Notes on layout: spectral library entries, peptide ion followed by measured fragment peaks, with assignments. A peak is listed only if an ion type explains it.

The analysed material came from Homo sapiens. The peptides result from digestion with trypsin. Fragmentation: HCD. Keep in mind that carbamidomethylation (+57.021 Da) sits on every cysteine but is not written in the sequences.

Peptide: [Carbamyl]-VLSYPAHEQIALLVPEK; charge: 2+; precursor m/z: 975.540
129.102 (4) [y1-18]
130.087 (5) [y1-17]
136.076 (6) [imm(Y)]
143.082 (11) [b1]
147.113 (15) [y1]
199.108 (9) [int(PE-28)]
227.103 (20) [int(PE)]
256.166 (20) [b2]
258.145 (7) [y2-18]
276.156 (12) [y2]
306.157 (3) [int(PAH)]
325.187 (32) [b3-18]
343.198 (12) [b3]
355.198 (6) [y3-18]
373.209 (100) [y3]
435.199 (6) [int(PAHE)]
472.277 (11) [y4]
488.251 (7) [b4-18]
534.760 (3) [b9^2]
563.258 (8) [int(PAHEQ)]
585.362 (2) [y5]
591.301 (4) [b10^2]
626.820 (3) [b11^2]
638.868 (4) [y11^2]
676.342 (10) [int(PAHEQI)]
722.914 (5) [y13^2]
769.482 (3) [y7]
811.412 (3) [b7]
940.454 (4) [b8]
1068.513 (13) [b9]
1139.676 (2) [y10]
1181.594 (7) [b10]
1252.634 (18) [b11]
1337.727 (3) [a12]
1365.718 (14) [b12]
1444.818 (12) [y13]
1478.800 (9) [b13]
1577.867 (5) [b14]
Match confidence: 99%

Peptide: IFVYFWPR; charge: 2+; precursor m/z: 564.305
120.081 (58) [imm(F)]
136.076 (9) [imm(Y)]
159.092 (3) [imm(W)]
175.119 (9) [y1]
219.149 (7) [int(FV-28)]
233.164 (100) [a2]
235.144 (11) [int(VY-28)]
247.144 (3) [int(FV)]
255.145 (16) [y2-17]
261.159 (64) [b2]
263.138 (7) [int(VY)]
272.171 (16) [y2]
283.143 (3) [int(YF-28)]
306.159 (1) [int(FW-28)]
311.138 (3) [int(YF)]
334.154 (1) [int(FW)]
360.228 (5) [b3]
410.208 (6) [int(FVY)]
441.224 (5) [y3-17]
458.251 (16) [y3]
497.217 (1) [int(YFW)]
605.319 (45) [y4]
768.381 (79) [y5]
867.450 (76) [y6]
1014.516 (13) [y7]
Match confidence: 99%